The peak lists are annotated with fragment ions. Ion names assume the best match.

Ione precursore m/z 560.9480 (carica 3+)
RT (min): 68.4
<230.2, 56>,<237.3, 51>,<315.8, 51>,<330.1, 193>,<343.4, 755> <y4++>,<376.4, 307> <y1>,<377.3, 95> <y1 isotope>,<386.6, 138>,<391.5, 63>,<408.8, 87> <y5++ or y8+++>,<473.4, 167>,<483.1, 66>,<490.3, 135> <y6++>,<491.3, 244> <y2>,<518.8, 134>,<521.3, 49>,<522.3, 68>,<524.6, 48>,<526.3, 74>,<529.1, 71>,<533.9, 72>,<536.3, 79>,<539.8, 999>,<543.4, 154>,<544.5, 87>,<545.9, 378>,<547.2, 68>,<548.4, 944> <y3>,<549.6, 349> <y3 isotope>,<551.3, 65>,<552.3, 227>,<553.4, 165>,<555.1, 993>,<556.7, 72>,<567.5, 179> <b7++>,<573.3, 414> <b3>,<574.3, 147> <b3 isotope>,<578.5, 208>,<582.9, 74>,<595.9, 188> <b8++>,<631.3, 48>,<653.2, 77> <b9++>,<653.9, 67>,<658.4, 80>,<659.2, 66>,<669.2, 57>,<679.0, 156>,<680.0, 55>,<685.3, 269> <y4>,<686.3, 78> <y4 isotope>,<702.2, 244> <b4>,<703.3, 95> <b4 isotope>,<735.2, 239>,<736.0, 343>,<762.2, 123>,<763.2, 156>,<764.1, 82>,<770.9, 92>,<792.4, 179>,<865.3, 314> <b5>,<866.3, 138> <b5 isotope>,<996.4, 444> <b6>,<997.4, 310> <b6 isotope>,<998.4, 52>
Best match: [TMT6plex]-DLDEYMHGDK[TMT6plex] [firm]
Molecular formula: C67[13C]8H115N15[15N]2O24S; Mass error: -0.5 ppm; Share of listed intensity explained: 47%; Bonds covered: 7 of 9; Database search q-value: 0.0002

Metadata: Material from Mus musculus was analysed. Cleavage enzyme: trypsin. The fragments were produced by CID. Fragment tolerance: 0.5 m/z.